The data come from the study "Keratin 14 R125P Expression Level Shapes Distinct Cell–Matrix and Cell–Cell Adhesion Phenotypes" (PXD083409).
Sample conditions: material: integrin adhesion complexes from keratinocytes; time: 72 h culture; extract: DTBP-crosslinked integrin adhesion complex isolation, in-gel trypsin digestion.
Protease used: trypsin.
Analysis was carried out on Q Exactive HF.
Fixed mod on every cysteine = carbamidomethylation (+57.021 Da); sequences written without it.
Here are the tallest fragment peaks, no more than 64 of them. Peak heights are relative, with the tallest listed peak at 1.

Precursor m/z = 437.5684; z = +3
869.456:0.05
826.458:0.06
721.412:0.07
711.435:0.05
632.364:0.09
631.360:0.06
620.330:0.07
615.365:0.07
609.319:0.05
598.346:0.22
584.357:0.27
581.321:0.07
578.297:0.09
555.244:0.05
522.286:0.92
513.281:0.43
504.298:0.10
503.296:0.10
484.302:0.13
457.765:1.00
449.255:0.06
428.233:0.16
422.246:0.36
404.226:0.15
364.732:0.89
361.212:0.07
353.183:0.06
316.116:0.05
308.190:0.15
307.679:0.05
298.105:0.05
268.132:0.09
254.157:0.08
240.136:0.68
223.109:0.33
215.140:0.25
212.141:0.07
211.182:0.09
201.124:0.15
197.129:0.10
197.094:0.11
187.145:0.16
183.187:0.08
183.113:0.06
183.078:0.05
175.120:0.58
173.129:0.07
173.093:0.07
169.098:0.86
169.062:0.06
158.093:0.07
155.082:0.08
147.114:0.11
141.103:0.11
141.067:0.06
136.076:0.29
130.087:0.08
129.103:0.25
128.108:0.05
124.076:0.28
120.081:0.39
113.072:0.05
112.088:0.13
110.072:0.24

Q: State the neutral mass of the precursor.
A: Applying (m/z − 1.00728) × 3 yields 1309.683 Da.

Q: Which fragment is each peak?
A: 175.120 (y1), 308.190 (y5++), 364.732 (y6++), 422.246 (y7++), 457.765 (y8++), 522.286 (y9++), 169.062 (b2), 268.132 (b3), 158.093 (y1-NH3), 484.302 (y4-NH3), 598.346 (y5-NH3), 711.435 (y6-NH3), 826.458 (y7-NH3), 449.255 (y8-NH3++), 513.281 (y9-H2O++), 141.067 (a2), 240.136 (a3), 298.105 (internal-EAD-H2O), 316.116 (internal-EAD), 112.088 (imm(R-NH3))

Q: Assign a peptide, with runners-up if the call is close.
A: {"[Gln->pyro-Glu]-QGVEADINGLRR": "99%"}

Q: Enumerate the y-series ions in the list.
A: y1, y5, y6, y7, y8 and y9.

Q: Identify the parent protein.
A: Keratin, type I cytoskeletal 15 (KRT15, P19012), residues 203 to 214 (not unique: other genes encoding it, 1).

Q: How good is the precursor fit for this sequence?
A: The deviation from the calculated m/z of 437.5652 is +7.2 ppm.